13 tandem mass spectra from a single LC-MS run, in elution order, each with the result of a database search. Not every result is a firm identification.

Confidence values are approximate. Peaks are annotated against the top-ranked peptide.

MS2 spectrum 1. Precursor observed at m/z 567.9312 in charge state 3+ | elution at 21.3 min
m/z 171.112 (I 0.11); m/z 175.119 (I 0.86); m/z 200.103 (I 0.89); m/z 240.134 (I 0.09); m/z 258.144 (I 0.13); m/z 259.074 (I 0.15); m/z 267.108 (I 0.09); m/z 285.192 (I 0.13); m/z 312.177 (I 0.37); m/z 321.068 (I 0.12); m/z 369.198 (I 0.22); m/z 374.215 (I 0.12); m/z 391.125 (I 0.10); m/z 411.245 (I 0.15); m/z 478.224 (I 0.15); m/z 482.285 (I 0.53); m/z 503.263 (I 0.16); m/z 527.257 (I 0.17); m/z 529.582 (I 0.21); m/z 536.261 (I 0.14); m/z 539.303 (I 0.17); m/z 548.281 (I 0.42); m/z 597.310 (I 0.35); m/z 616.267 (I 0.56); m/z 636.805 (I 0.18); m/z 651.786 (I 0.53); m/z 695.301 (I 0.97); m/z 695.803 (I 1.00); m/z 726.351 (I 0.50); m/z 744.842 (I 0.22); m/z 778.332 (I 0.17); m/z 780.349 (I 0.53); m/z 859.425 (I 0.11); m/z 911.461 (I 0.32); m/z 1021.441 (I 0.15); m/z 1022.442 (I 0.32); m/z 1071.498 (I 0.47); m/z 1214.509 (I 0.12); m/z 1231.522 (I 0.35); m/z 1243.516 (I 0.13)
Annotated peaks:
| m/z | ion |
|---|---|
| 175.12 | y1 +R |
| 312.18 | y2 +H |
| 411.25 | y3 +V |
| 482.29 | y4 +A |
| 597.31 | y5 +D |
| 726.35 | y6 +E |
| 911.46 | y7 +K(+57.02) |
| 1071.50 | y8 +C(+57.02) |
| 1231.52 | y9 +C(+57.02) |
| 616.27 | y9++ |
| 651.79 | y10++ +A |
| 695.30 | y11++ +S |
| 780.35 | y13++ +GL |
| 200.10 | b3 +AAG |
| 695.80 | b13++ |
| 1214.51 | y9-NH3 |
| 171.11 | int. GL |
| 240.13 | int. GLS-H2O |
| 258.14 | int. GLS |
| 321.07 | int. C(+57.02)C(+57.02) |
Putative peptide: AAGLSAC(+57.02)C(+57.02)K(+57.02)EDAVHR
Match confidence: fairly confident, 90%

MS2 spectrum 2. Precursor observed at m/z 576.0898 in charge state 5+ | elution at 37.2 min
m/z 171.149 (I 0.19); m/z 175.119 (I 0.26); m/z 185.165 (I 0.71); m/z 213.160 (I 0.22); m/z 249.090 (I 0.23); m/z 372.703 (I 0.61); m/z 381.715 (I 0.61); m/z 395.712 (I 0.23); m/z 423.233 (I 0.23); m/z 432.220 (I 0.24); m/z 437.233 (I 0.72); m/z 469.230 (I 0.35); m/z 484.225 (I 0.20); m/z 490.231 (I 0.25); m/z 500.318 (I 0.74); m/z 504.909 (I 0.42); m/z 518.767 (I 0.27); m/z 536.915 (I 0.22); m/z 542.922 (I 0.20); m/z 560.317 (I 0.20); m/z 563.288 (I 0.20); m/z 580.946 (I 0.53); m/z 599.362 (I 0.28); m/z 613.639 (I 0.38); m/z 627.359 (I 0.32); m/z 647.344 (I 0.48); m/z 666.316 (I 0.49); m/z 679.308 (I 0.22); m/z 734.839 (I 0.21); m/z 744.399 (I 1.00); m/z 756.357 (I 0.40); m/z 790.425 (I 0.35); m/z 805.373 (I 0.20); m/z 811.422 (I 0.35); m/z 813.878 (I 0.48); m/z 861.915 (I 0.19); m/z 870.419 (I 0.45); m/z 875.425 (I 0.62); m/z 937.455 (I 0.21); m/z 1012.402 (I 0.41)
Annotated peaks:
| m/z | ion |
|---|---|
| 175.12 | y1 +R |
| 432.22 | y3 +QE |
| 560.32 | y4 +K |
| 647.34 | y5 +S |
| 744.40 | y6 +P |
| 372.70 | y6++ |
| 666.32 | y12++ |
| 734.84 | y13++ +H |
| 490.23 | y13+++ |
| 813.88 | y15++ +GT |
| 542.92 | y15+++ |
| 870.42 | y16++ +L |
| 613.64 | y17+++ +V |
| 627.36 | b6 |
| 790.43 | b7 +Y |
| 395.71 | b7++ |
| 937.46 | b8 +M(+15.99) |
| 469.23 | b8++ |
| 518.77 | b9++ +V |
| 805.37 | y15-NH3++ |
| 861.92 | y16-NH3++ |
| 599.36 | a6 |
| 185.17 | int. VL-CO |
| 213.16 | int. VL |
Putative peptide: SKRPSAYM(+15.99)VVLGTHTEGGNEPSKQER picked at isotope +2
Match confidence: confident, 99%

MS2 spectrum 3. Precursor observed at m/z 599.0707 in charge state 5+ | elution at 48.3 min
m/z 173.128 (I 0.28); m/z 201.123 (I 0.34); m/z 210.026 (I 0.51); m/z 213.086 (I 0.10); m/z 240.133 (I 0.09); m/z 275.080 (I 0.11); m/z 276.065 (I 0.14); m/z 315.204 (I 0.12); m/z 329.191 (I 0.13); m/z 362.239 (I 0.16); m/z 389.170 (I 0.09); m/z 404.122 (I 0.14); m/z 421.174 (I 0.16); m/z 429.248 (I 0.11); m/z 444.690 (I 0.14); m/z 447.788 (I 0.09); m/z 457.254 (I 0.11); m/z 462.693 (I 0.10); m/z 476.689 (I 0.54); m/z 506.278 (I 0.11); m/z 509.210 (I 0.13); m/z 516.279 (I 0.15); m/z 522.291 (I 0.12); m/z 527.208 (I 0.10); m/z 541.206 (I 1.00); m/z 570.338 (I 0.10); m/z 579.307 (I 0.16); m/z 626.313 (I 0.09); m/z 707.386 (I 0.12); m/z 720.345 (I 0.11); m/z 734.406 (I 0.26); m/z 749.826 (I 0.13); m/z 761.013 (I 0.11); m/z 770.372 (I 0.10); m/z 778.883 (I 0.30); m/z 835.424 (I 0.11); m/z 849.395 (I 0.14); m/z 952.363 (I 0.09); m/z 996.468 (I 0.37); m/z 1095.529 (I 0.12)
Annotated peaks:
| m/z | ion |
|---|---|
| 362.24 | y3 +SKK |
| 720.35 | y6 +NEN(+0.98) |
| 849.40 | y7 +E |
| 996.47 | y8 +F |
| 1095.53 | y9 +V |
| 749.83 | y12++ +NC(+57.02)E |
| 952.36 | b10 |
| 476.69 | b10++ |
| 541.21 | b11++ +E |
| 404.12 | int. NC(+57.02)E |
Putative peptide: GSHSHGM(+15.99)GGQEIVTVNC(+57.02)EVFENEN(+0.98)SKK
Match confidence: leaning, 70%
Alternative assignments: GSHSHGM(+15.99)GGQEIVTVNC(+57.02)EVFEN(+0.98)ENSKK (doubtful, 15%); none of these (doubtful, 15%)
The site of the modification is ambiguous.

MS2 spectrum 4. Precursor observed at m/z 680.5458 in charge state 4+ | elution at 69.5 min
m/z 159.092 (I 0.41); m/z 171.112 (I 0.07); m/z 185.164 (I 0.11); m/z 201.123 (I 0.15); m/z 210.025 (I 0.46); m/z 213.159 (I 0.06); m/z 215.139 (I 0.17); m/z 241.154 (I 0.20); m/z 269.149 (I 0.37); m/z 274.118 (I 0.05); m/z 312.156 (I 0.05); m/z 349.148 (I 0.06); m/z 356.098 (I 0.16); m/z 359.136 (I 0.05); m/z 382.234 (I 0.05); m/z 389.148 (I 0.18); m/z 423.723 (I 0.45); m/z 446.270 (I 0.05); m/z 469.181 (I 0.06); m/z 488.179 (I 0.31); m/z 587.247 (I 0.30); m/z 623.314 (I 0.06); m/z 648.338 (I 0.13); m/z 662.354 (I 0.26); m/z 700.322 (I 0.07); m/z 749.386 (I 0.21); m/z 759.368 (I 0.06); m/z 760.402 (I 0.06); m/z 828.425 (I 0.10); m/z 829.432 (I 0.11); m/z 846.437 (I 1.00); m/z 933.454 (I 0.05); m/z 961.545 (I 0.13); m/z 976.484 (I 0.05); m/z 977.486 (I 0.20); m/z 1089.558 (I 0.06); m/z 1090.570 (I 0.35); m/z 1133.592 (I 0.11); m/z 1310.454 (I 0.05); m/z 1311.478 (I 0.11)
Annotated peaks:
| m/z | ion |
|---|---|
| 648.34 | y5 |
| 749.39 | y6 +T |
| 846.44 | y7 +P |
| 423.72 | y7++ |
| 1133.59 | y10 +STV |
| 1310.45 | b12 |
| 828.43 | y7-H2O |
| 759.37 | y13-H2O++ |
| 359.14 | int. PTC(+57.02) |
| 389.15 | int. C(+57.02)EV |
| 488.18 | int. PTC(+57.02)E |
| 587.25 | int. PTC(+57.02)EV |
| 159.09 | imm(W) |
| 829.43 | y7-H2O iso1 |
Putative peptide: GSSEMDC(+57.02)NDKGEWSSTVPTC(+57.02)EVIK picked at isotope +3
Match confidence: tentative, 60%
Alternative assignments: none of these (tentative, 40%)

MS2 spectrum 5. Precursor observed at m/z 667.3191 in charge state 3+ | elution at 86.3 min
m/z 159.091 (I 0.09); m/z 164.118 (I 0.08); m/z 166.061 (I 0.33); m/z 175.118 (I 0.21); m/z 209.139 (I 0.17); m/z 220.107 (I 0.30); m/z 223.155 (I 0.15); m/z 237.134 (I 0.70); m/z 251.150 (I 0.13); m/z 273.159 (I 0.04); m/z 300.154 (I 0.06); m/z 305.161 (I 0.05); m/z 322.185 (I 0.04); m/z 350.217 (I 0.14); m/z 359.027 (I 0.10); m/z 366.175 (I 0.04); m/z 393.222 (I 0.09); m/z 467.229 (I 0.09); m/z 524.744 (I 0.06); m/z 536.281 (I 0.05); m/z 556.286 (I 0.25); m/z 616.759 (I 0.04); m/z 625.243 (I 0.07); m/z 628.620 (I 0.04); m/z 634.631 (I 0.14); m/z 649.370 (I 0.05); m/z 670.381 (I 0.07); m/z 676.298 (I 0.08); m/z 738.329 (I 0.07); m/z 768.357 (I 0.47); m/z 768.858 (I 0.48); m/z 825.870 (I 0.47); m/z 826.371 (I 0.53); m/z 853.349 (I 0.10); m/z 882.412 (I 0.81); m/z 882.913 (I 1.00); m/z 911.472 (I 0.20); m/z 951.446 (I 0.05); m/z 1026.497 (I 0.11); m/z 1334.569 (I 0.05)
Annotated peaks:
| m/z | ion |
|---|---|
| 175.12 | y1 +R |
| 322.19 | y2 +F |
| 393.22 | y3 +A |
| 556.29 | y4 +Y |
| 911.47 | y8 |
| 1026.50 | y9 +D |
| 676.30 | y12++ +TSD(+21.98) |
| 768.36 | y14++ +AI |
| 825.87 | y15++ +D |
| 882.41 | y16++ +L |
| 237.13 | b2 +VH |
| 350.22 | b3 +L |
| 536.28 | b5 +DA |
| 649.37 | b6 +I |
| 305.16 | y2-NH3 |
| 1334.57 | y12-NH3 |
| 209.14 | a2 |
| 223.16 | int. HL-CO |
| 251.15 | int. HL |
| 300.15 | int. LDA |
| 366.18 | int. HLD |
| 768.86 | y14++ iso1 |
| 826.37 | y15++ iso1 |
| 882.91 | y16++ iso1 |
Putative peptide: VHLDAITSDDAGNIYAFR with a sodium ion in place of a proton (+21.982 Da) (unlocalised)
Match confidence: fairly confident, 90%

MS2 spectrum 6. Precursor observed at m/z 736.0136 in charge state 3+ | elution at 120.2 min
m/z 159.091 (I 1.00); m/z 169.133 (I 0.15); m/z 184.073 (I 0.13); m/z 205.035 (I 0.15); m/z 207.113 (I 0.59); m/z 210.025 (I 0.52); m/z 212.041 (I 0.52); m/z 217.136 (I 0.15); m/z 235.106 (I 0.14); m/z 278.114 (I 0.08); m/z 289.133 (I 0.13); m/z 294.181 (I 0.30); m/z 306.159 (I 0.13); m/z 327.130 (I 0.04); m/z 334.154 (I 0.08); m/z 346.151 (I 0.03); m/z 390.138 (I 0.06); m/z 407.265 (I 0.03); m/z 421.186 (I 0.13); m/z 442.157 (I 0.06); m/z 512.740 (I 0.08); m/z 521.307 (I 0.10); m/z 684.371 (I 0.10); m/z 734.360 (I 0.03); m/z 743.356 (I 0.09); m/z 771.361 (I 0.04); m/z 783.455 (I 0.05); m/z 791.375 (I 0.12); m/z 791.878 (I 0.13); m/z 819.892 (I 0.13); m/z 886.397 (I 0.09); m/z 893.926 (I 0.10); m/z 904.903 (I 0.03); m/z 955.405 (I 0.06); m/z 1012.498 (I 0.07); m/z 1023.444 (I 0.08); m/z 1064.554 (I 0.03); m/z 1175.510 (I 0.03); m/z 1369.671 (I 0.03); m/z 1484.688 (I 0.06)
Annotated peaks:
| m/z | ion |
|---|---|
| 294.18 | y2 +FK |
| 407.27 | y3 +I |
| 521.31 | y4 +N |
| 684.37 | y5 +Y |
| 1012.50 | y8 +NDV |
| 1369.67 | y11 +NDK |
| 1484.69 | y12 +N(+0.98) |
| 791.38 | y13++ +P |
| 819.89 | y14++ +G |
| 235.11 | b2 +SF |
| 421.19 | b3 +W |
| 207.11 | a2 |
| 278.11 | int. YN |
| 306.16 | int. FW-CO |
| 327.13 | int. PN(+0.98)N |
| 334.15 | int. FW |
| 442.16 | int. PN(+0.98)ND |
| 159.09 | imm(W) |
| 791.88 | y13++ iso1 |
Putative peptide: SFWFGPN(+0.98)NDKNDVYNIFK
Match confidence: fairly confident, 85%
Alternative assignments: SFWFGPNN(+0.98)DKNDVYNIFK (doubtful, 10%)
The site of the modification is ambiguous.

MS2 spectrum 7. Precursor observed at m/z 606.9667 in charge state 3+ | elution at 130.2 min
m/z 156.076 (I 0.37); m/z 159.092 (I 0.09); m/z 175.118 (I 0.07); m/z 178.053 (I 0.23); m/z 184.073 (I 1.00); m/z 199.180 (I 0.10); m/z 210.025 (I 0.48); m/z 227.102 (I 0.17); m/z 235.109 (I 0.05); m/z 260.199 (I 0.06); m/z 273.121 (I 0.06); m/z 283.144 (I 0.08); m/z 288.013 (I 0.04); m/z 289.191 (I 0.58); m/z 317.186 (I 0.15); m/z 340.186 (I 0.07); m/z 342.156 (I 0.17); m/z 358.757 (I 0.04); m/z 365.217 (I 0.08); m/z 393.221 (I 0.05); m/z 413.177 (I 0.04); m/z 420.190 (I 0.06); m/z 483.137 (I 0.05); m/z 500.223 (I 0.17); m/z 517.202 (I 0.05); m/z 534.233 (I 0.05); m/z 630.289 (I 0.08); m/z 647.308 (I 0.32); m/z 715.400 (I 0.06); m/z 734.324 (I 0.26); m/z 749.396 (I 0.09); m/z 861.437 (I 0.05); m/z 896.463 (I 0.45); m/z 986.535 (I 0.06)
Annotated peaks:
| m/z | ion |
|---|---|
| 156.08 | y1 +H |
| 342.16 | y2 +W |
| 500.22 | y4 +GT |
| 734.32 | y6 +SF |
| 273.12 | b3 +SGQ |
| 420.19 | b4 +F |
| 534.23 | b5 +N |
| 647.31 | b6 +L |
| 517.20 | b5-NH3 |
| 630.29 | b6-NH3 |
| 340.19 | int. LPE |
| 159.09 | imm(W) |
Putative peptide: SGQFNLPEIVSFGTWH
Match confidence: confident, 99%

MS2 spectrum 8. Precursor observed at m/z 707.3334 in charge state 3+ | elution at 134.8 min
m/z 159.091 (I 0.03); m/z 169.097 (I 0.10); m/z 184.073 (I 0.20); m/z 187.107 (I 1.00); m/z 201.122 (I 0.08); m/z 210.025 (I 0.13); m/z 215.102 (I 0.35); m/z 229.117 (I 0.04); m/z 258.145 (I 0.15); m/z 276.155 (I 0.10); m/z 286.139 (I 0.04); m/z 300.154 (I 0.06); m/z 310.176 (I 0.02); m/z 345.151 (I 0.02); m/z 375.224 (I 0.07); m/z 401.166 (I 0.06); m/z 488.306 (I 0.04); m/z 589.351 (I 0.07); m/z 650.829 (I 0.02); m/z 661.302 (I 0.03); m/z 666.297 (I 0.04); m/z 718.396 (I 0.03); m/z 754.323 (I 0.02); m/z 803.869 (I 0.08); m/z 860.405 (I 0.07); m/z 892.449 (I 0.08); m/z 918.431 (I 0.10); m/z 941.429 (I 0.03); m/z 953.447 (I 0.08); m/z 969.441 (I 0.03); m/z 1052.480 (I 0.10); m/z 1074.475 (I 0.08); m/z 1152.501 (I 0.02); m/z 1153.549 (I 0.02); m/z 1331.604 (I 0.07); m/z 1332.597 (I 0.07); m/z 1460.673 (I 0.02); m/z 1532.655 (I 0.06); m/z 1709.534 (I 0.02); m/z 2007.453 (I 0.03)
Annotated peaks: -
Putative peptide: no confident match

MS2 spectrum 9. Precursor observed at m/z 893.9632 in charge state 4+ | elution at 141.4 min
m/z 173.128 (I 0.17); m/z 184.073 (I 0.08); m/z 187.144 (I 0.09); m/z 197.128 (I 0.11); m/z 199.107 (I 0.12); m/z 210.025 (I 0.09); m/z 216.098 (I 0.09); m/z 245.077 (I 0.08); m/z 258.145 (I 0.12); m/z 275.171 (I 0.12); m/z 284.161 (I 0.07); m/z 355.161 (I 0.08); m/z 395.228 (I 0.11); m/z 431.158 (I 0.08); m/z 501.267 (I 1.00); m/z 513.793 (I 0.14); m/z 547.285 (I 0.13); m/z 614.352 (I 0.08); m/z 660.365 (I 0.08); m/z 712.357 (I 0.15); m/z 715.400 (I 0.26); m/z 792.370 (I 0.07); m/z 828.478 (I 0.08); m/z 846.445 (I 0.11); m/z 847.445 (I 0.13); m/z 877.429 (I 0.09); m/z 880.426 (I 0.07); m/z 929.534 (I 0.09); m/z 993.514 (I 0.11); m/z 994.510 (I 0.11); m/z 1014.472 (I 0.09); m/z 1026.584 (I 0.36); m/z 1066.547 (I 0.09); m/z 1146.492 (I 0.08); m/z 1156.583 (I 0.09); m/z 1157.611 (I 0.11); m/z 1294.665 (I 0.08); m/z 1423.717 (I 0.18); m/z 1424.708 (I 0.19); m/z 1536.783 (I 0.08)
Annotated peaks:
| m/z | ion |
|---|---|
| 275.17 | y2 +QK |
| 501.27 | y4 +PE |
| 614.35 | y5 +I |
| 715.40 | y6 +T |
| 828.48 | y7 +I |
| 929.53 | y8 +T |
| 1026.58 | y9 +P |
| 513.79 | y9++ |
| 1157.61 | y10 +M |
| 1066.55 | b10 |
| 1294.67 | b12 +LD |
| 1423.72 | b13 +E |
| 712.36 | b13++ |
| 1536.78 | b14 +I |
| 258.15 | y2-NH3 |
| 284.16 | b3-H2O |
| 173.13 | a2 |
| 199.11 | int. PT |
| 216.10 | int. SQ |
| 245.08 | int. DE |
| 355.16 | int. PEQ |
| 1424.71 | b13 iso1 |
Putative peptide: SITIGEHTINLDEIASQISNFEMPTITIPEQK picked at isotope +3
Match confidence: fairly confident, 85%
Alternative assignments: none of these (doubtful, 15%)

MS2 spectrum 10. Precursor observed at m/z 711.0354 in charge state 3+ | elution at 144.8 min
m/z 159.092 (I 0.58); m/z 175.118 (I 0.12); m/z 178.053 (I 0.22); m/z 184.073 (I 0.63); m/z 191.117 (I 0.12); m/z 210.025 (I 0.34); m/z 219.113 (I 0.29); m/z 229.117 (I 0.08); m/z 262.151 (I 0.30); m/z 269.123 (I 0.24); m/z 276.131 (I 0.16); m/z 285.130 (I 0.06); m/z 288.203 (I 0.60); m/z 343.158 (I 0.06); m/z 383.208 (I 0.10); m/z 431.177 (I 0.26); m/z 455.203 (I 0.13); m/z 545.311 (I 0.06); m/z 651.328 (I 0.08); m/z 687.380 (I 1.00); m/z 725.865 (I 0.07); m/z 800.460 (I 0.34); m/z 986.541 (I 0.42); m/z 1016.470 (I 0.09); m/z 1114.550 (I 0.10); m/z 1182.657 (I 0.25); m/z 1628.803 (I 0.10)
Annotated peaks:
| m/z | ion |
|---|---|
| 175.12 | y1 +R |
| 288.20 | y2 +L |
| 687.38 | y6 |
| 800.46 | y7 +L |
| 986.54 | y8 +W |
| 1182.66 | y10 +PV |
| 219.11 | b2 +AF |
| 191.12 | a2 |
| 229.12 | int. DL |
| 269.12 | int. PGN |
| 343.16 | int. IND |
| 383.21 | int. WPV |
| 455.20 | int. PGNW |
| 651.33 | int. PGNWPV |
| 159.09 | imm(W) |
Putative peptide: AFFQPGNWPVWLGINDLR picked at isotope +1
Match confidence: fairly confident, 85%
Alternative assignments: none of these (doubtful, 15%)

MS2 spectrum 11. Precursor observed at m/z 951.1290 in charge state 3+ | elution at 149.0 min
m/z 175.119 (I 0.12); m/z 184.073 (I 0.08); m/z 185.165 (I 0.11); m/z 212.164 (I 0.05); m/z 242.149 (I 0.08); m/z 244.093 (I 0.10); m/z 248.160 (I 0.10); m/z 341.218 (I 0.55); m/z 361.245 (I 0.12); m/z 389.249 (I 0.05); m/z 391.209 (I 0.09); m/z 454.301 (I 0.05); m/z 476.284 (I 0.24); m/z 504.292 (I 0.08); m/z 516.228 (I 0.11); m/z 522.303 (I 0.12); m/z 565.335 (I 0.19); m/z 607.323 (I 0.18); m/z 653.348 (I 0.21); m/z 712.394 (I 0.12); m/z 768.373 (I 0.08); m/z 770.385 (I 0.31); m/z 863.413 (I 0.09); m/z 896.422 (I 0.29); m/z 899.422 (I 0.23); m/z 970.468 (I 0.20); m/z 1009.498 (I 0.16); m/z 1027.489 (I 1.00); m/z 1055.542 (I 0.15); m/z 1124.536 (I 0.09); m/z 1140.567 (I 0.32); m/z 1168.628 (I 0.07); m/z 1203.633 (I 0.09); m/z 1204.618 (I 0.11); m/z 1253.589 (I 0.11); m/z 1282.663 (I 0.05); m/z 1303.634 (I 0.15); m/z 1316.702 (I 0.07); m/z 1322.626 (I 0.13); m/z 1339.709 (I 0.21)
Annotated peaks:
| m/z | ion |
|---|---|
| 248.16 | y2 +TK |
| 361.25 | y3 +L |
| 565.34 | y5 +GF |
| 712.39 | y6 +F |
| 1055.54 | y9 +DDL |
| 1168.63 | y10 +L |
| 1282.66 | y11 +N |
| 1339.71 | y12 +G |
| 522.30 | b5 |
| 653.35 | b6 +M |
| 768.37 | b7 +N(+0.98) |
| 896.42 | b8 +Q |
| 1009.50 | b9 +I |
| 1124.54 | b10 +D |
| 1253.59 | b11 +E |
| 391.21 | b4-H2O |
| 504.29 | b5-H2O |
Putative peptide: HGITIMN(+0.98)QIDEC(+57.02)VGNLDDLFGFLTK
Match confidence: confident, 98%

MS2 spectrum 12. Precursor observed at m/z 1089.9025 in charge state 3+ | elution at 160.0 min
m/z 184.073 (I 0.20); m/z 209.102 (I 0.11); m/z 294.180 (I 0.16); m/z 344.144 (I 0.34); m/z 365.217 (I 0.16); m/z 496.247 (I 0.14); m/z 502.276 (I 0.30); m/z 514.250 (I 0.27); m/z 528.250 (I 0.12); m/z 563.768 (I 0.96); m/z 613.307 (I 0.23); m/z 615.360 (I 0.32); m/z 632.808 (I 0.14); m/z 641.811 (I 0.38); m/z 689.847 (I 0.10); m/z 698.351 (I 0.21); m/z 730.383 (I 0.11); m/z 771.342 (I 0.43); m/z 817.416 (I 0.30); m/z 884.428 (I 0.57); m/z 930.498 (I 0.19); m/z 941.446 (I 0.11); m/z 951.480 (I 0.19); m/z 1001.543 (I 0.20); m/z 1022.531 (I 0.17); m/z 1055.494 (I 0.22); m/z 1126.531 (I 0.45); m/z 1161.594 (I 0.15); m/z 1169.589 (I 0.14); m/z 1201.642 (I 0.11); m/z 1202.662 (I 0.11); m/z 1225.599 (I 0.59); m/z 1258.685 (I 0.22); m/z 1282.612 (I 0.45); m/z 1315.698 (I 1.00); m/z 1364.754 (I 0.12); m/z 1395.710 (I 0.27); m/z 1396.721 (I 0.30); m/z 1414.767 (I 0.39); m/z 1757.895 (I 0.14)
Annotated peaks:
| m/z | ion |
|---|---|
| 294.18 | y2 +FK |
| 365.22 | y3 +A |
| 502.28 | y4 +H |
| 615.36 | y5 +L |
| 730.38 | y6 +D |
| 817.42 | y7 +S |
| 930.50 | y8 +L |
| 1001.54 | y9 +A |
| 1201.64 | y11 +LS |
| 1258.69 | y12 +G |
| 1315.70 | y13 +G |
| 1414.77 | y14 +V |
| 1757.90 | y17 +DDL |
| 496.25 | b5 |
| 771.34 | b8 +M(+15.99)GA |
| 884.43 | b9 +I |
| 941.45 | b10 +G |
| 1055.49 | b11 +N |
| 528.25 | b11++ |
| 1126.53 | b12 +A |
| 563.77 | b12++ |
| 1225.60 | b13 +V |
| 613.31 | b13++ |
| 1282.61 | b14 +G |
| 641.81 | b14++ |
| 1395.71 | b15 +L |
| 698.35 | b15++ |
| 1161.59 | b13-CH4SO |
| 632.81 | b14-H2O++ |
| 689.85 | b15-NH3++ |
| 209.10 | int. HA |
| 344.14 | int. IDD |
| 1396.72 | b15 iso1 |
Putative peptide: HGSTIM(+15.99)GAIGNAVGLIDDLVGGLSALSDLHAFK picked at isotope +2
Match confidence: confident, 99%

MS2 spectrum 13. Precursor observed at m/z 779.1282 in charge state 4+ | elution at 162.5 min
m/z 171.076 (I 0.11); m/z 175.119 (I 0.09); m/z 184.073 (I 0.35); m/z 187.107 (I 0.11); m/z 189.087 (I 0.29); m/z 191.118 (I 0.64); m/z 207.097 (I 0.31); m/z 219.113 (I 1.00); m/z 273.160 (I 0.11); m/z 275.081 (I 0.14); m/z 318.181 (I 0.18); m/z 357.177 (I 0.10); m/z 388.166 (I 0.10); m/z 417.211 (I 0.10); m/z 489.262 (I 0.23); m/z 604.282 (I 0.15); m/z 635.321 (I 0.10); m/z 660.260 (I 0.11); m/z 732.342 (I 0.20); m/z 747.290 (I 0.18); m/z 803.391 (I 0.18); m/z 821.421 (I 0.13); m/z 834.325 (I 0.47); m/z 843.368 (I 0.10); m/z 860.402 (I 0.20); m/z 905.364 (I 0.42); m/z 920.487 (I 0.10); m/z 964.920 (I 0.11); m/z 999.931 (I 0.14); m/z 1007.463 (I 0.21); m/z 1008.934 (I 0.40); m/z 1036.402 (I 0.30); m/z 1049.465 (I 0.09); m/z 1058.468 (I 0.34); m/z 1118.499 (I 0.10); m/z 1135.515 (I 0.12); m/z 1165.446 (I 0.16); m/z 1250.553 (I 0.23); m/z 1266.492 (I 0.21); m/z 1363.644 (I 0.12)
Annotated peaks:
| m/z | ion |
|---|---|
| 175.12 | y1 +R |
| 489.26 | y3 +WQ |
| 604.28 | y4 +D |
| 732.34 | y5 +Q |
| 860.40 | y6 +Q |
| 1007.46 | y7 +F |
| 1135.52 | y8 +Q |
| 1250.55 | y9 +D |
| 1363.64 | y10 +I |
| 275.08 | b2 +NC(+57.02) |
| 388.17 | b3 +I |
| 843.37 | y6-NH3 |
| 1118.50 | y8-NH3 |
| 357.18 | int. NLE |
Putative peptide: NC(+57.02)ITSLNLEAYVEQLIDQFQQDWQR picked at isotope +2
Match confidence: fairly confident, 85%
Alternative assignments: none of these (doubtful, 15%)

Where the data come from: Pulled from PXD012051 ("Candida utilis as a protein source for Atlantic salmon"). The sample was taken from Salmo salar. Conditions of this sample: material: blood plasma. The proteins had been digested by trypsin. The peptides were measured on Q Exactive.